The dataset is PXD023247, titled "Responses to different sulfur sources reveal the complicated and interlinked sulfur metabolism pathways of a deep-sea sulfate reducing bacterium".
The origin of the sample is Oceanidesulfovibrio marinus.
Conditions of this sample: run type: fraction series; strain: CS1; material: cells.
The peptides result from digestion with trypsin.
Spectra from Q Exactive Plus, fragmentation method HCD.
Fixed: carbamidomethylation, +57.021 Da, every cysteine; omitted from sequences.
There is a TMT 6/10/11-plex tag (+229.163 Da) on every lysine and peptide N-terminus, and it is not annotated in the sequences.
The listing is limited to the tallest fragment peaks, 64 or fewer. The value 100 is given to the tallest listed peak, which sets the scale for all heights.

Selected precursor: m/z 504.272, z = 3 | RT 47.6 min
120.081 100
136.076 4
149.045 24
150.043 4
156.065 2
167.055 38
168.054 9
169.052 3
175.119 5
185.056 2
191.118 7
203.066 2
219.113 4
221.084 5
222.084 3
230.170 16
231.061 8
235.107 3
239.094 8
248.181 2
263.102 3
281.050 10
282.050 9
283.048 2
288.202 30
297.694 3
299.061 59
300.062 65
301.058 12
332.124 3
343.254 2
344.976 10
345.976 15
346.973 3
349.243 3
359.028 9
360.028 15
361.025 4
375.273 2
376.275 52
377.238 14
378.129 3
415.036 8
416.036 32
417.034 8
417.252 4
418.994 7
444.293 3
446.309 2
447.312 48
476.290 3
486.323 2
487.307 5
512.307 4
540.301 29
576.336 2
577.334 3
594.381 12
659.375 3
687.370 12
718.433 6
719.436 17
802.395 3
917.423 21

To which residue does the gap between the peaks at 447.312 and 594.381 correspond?
The spacing of 147.069 matches phenylalanine (F), whose residue mass is 147.068.

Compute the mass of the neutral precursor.
It is 1509.794 Da, since (m/z − 1.00728) × 3 gives that value.

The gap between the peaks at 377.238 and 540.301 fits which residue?
Here the gap is 163.063, a match for tyrosine (Y) with its residue mass of 163.063.

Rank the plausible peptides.
FYFN[+0.9840]DFAK 0.99

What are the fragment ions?
Imm-F at 120.08, Imm-Y at 136.08, intact tag at 230.17, y3(2+) at 297.69, a1 at 349.24, y1 at 376.28, b1 at 377.24, int FN[+0.9840]D at 378.13, y2 at 447.31, a2 at 512.31, b2 at 540.30, y3 at 594.38, a3 at 659.38, b3 at 687.37, b4 at 802.40, b5 at 917.42

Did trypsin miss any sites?
No site was missed.

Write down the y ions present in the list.
y1, y2 and y3.

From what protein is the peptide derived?
Dissimilatory sulfite reductase-asociated protein DsvD (DQK91_03405, A0A6P1ZJF5), residues 21 to 28.